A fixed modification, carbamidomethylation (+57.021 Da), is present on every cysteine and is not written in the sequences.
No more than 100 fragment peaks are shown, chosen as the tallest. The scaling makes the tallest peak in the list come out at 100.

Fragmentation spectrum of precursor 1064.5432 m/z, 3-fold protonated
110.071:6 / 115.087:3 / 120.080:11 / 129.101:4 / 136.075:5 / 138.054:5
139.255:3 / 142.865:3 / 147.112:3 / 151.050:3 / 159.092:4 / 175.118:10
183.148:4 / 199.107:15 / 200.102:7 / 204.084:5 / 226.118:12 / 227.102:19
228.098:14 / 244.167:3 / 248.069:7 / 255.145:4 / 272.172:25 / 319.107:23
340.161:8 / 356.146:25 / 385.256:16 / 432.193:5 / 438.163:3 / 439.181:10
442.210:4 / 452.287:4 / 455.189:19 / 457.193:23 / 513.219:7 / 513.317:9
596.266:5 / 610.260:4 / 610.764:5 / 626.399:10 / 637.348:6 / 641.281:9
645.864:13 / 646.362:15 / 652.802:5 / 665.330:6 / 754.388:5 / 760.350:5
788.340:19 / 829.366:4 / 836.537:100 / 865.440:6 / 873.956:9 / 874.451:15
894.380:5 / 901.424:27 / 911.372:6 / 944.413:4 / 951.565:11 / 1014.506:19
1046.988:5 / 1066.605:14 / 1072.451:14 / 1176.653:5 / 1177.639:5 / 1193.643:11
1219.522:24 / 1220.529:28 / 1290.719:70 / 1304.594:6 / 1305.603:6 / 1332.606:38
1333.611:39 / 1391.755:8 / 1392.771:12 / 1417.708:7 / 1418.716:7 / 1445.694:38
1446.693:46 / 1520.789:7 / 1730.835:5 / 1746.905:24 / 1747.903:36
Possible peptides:
1) SCAIPYHDGAFLIPEETPQNDPLLQLPR | 45%
2) SCAIPYHDGAFLIPEETPQNDPILQLPR | 45%
Leucine and isoleucine cannot be told apart here.
Observed mass: 3190.608 Da
Interpreted peaks for the first candidate: y_1 at 175.12; y_2 at 272.17; y_3 at 385.26; y_4 at 513.32; y_5 at 626.40; y_7 at 836.54; y_8 at 951.57; y_11 at 1290.72; y_11^2+ at 645.86; y_12 at 1391.76; y_15 at 1746.91; y_15^2+ at 873.96; b_2 at 248.07; b_3 at 319.11; b_4 at 432.19; b_7 at 829.37; b_10 at 1072.45; b_11 at 1219.52; b_11^2+ at 610.26; b_12 at 1332.61; b_13 at 1445.69; y_2-NH3 at 255.15; y_10-NH3 at 1176.65; y_11-NH3^2+ at 637.35; y_15-NH3^2+ at 865.44; int(TP) at 199.11; int(PQ) at 226.12; int(PE) at 227.10; int(PQN) at 340.16; int(PEE) at 356.15; int(CAIP) at 442.21; int(PLLQ) at 452.29; int(PQND) at 455.19; int(PEET) at 457.19; int(PQNDPL) at 665.33; immonium H at 110.07; immonium F at 120.08; immonium Y at 136.08; b_11^2+ iso1 at 610.76; y_11^2+ iso1 at 646.36; y_15^2+ iso1 at 874.45; b_11 iso1 at 1220.53; b_12 iso1 at 1333.61; b_13 iso1 at 1446.69; y_15 iso1 at 1747.90

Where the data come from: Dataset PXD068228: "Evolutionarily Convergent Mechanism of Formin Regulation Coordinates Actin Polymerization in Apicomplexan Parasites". The sample is from Toxoplasma gondii ME49. Conditions of this sample: strain: ME49; extract: in-gel tryptic digest. Proteins were subjected to digestion with trypsin. Instrument | Orbitrap Eclipse.